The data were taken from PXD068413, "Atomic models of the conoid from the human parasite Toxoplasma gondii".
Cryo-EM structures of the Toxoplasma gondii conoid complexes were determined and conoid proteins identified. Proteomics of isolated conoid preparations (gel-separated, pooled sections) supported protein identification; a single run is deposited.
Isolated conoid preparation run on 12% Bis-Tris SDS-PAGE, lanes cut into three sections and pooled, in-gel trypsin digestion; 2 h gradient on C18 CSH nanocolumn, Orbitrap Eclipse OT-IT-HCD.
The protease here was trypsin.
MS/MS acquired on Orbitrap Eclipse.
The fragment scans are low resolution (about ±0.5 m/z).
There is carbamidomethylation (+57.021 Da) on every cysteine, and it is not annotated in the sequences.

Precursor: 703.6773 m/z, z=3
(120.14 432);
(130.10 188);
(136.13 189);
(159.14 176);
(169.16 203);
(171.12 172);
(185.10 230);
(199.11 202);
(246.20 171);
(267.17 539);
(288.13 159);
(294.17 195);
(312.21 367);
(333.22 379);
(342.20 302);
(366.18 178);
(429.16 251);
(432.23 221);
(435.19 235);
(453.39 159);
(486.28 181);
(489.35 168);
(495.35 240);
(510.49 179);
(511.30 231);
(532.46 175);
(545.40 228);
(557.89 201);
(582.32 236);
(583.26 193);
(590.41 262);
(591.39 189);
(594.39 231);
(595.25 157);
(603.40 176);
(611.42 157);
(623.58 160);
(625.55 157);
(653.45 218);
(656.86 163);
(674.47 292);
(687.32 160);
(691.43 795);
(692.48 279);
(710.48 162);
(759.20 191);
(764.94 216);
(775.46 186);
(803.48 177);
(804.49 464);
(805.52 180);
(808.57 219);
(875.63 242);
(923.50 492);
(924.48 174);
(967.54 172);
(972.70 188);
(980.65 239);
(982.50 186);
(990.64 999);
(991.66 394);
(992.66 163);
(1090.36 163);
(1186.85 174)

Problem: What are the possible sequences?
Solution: FFAESPEDPVDALTTGVWK
Match probability: 99%

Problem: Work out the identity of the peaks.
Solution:
120.14	Imm-F
159.14	Imm-W
267.17	a2
333.22	y2
366.18	b3
432.23	y3
489.35	y4
495.35	b4
545.40	y10++
582.32	b5
590.41	y5
653.45	b12++
674.47	y6-NH3
691.43	y6
692.48	y6 isotope
804.49	y7
805.52	y7 isotope
875.63	y8
923.50	b8
924.48	b8 isotope
990.64	y9
991.66	y9 isotope
1186.85	y11

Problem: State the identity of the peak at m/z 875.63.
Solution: m/z 875.63, ion y8, the last 8 residues (ALTTGVWK), charge 1+.

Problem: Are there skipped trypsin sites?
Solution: Count: 0.

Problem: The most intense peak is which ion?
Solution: That's y9 at m/z 990.64, in other words the last 9 residues (DALTTGVWK), charge 1+.